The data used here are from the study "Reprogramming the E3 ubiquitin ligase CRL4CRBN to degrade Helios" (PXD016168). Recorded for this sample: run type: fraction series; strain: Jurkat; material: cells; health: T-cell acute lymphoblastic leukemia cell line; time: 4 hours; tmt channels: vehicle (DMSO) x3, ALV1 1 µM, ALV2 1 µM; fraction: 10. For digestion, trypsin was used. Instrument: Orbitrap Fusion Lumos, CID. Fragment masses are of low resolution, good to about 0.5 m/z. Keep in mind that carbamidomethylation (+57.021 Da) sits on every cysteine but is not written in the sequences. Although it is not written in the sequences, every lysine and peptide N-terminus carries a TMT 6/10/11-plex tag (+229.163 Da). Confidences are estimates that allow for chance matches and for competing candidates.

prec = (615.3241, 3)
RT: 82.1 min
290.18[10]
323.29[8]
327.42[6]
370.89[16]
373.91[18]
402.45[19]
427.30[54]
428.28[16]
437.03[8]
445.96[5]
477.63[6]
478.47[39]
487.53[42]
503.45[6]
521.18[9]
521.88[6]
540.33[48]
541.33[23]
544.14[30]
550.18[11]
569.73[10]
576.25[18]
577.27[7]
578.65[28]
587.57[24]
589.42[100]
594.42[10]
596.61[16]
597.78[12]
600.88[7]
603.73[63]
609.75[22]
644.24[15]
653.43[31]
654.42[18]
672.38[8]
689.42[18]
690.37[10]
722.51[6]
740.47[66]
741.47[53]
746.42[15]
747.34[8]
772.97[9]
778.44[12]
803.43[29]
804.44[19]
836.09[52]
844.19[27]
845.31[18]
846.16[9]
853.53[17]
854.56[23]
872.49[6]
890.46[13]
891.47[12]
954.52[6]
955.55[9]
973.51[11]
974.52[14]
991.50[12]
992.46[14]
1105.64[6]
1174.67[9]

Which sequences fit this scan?
GECLGGSTLSLLHDR
Assignment confidence: firm, 99%

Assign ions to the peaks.
y2: 290.18
y5++: 327.42
y6++: 370.89
y3: 427.30
y3 iso1: 428.28
b7++: 445.96
b8-H2O++: 487.53
y4: 540.33
y4 iso1: 541.33
y10++: 550.18
b3: 576.25
b3 iso1: 577.27
y11++: 578.65
b10-H2O++: 587.57
b10++: 596.61
y5: 653.43
b4-NH3: 672.38
b4: 689.42
b4 iso1: 690.37
y6-H2O: 722.51
y6: 740.47
b5: 746.42
b5 iso1: 747.34
b6: 803.43
b6 iso1: 804.44
y7: 853.53
b7-H2O: 872.49
b7: 890.46
y8: 954.52
b8-H2O: 973.51
b8: 991.50

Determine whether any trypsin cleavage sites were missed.
Count: 0.